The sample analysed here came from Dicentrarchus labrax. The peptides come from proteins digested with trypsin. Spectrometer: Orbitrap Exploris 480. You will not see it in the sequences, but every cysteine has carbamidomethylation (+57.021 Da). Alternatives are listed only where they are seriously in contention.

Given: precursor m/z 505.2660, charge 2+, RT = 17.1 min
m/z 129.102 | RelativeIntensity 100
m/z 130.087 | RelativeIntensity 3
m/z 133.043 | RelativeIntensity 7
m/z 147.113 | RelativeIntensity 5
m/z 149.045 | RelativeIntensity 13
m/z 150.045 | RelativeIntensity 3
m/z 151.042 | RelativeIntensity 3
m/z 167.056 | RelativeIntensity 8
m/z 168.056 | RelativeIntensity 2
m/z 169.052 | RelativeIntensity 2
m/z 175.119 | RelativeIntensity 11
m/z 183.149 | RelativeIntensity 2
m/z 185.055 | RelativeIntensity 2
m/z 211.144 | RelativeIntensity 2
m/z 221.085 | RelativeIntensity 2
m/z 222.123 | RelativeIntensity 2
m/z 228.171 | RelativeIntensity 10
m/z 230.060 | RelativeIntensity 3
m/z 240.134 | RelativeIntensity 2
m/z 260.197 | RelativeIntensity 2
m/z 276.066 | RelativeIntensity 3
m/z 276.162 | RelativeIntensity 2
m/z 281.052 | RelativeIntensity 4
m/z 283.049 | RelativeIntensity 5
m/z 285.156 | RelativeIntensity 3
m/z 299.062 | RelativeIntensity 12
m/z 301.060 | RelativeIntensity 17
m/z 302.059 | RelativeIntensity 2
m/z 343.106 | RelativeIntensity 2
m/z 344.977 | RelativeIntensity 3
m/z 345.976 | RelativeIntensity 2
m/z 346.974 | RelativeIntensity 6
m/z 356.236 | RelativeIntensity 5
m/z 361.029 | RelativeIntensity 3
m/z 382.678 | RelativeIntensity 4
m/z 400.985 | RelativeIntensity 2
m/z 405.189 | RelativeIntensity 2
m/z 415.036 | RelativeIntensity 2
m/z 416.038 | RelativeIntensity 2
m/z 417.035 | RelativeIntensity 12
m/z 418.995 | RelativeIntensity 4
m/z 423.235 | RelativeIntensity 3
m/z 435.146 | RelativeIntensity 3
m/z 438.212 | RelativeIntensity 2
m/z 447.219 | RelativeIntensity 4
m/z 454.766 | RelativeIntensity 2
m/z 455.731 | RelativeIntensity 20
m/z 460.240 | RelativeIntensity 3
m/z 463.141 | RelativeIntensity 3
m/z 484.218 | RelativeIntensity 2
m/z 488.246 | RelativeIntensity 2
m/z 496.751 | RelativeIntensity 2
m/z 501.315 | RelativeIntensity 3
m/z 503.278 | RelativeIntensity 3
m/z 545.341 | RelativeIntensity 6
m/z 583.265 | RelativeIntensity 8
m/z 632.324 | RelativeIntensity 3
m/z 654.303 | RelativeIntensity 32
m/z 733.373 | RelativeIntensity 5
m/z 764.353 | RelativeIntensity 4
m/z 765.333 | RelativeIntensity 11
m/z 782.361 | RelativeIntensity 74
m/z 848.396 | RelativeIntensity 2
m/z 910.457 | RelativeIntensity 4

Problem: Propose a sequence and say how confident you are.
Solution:
  VKQACFTR	confident

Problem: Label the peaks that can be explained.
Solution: {"C(cam) immonium": 133.043, "y1": 175.119, "b2-NH3": 211.144, "b2": 228.171, "y6-H2O 2+": 382.678, "y3": 423.235, "y7-NH3 2+": 447.219, "y7 2+": 455.731, "p-NH3 2+": 496.751, "y4": 583.265, "y5": 654.303, "y6-H2O": 764.353, "y6-NH3": 765.333, "y6": 782.361, "y7": 910.457}